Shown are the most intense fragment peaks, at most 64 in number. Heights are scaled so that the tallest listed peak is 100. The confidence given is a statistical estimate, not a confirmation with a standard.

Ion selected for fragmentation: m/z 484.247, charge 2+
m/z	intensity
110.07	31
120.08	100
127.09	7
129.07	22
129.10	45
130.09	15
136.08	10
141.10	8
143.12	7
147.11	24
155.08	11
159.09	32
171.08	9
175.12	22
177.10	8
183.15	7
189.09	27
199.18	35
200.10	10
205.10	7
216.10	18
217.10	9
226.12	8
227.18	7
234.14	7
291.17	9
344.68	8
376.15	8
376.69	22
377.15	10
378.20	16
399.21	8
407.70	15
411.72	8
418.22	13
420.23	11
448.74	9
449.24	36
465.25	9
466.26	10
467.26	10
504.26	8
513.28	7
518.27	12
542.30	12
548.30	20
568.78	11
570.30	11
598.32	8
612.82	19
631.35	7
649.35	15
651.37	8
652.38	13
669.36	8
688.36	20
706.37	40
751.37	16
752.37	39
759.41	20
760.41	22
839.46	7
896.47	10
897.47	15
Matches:
1. GGFGTVASGSK [99%]
Modified residues: none
Calculated mass: 966.4771 Da
Intensity explained: 37%
Cleavages seen: 8 of 10
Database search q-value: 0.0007
From protein: Transcription elongation factor SPT5 (A0A0F7SS46)
Residues: 355-365
Order not fixed by the main ion series: G1-F3
Labelled peaks: imm F 120.08 | y1-H2O+ 129.10 | y1-NH3+ 130.09 | y1+ 147.11 | internal ASG 216.10 | y2+ 234.14 | y3+ 291.17 | y8-H2O++ 344.68 | y4+ 378.20 | y9-H2O++ 418.22 | y5+ 449.24 | y6+ 548.30 | y7+ 649.35 | y8-H2O+ 688.36 | y8+ 706.37

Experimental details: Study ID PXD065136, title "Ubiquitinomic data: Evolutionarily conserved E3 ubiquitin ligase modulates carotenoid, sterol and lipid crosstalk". Organism of origin: Phaffia rhodozyma. Conditions of this sample: strain: CBS 6938; genotype: wild type; material: cells; time: 12 h culture; extract: K-ε-GG ubiquitin remnant peptide enrichment. Cleavage enzyme: trypsin. Mass spectrometer: Q Exactive HF-X. Fragmentation method: HCD.